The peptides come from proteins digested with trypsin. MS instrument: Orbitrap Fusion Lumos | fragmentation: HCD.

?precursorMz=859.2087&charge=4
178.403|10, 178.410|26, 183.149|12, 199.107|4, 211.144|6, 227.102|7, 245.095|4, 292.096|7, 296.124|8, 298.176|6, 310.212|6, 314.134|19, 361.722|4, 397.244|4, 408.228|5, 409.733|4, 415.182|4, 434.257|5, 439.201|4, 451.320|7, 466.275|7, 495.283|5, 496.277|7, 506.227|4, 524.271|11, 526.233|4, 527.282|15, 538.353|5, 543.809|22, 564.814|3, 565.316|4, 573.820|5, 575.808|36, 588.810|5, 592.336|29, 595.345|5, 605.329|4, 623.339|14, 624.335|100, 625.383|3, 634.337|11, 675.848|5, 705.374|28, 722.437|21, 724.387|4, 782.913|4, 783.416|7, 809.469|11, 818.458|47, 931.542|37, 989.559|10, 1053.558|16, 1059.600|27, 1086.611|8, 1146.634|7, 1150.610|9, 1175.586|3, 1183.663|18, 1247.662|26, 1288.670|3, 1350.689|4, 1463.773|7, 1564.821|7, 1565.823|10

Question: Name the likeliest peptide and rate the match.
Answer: [TMTpro]-EAEALLQSM[Oxidation]GLTPESPIVPPPM[Oxidation]SPSSK[TMTpro]
Confidence: confident
Other candidates: none

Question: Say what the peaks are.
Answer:
ion	m/z
internal PI-CO	183.149
internal TP	199.107
internal PI	211.144
internal PE	227.102
internal PM[Oxidation]	245.095
internal SM[Oxidation]G	292.096
internal PES-H2O	296.124
internal SPI	298.176
internal PIV	310.212
internal PES	314.134
y4++	361.722
internal SPIV	397.244
internal TPES	415.182
b1	434.257
internal PPPM[Oxidation]	439.201
y1	451.320
y7-CH4SO++	495.283
internal PESPI	524.271
internal PPPM[Oxidation]S	526.233
y7++	527.282
y2	538.353
y8-CH4SO++	543.809
y8++	575.808
y9-CH4SO++	592.336
internal PESPIV	623.339
y9++	624.335
y3	625.383
b3	634.337
b4	705.374
y4	722.437
y5	809.469
b5	818.458
b6	931.542
y7-CH4SO	989.559
y7	1053.558
b7	1059.600
y8-CH4SO	1086.611
b8	1146.634
y8	1150.610
y9-CH4SO	1183.663
y9	1247.662
b10	1350.689
b11	1463.773
b12	1564.821
b12 13C	1565.823

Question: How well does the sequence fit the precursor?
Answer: Calculation gives m/z 859.2077, hence an error of +1.2 ppm.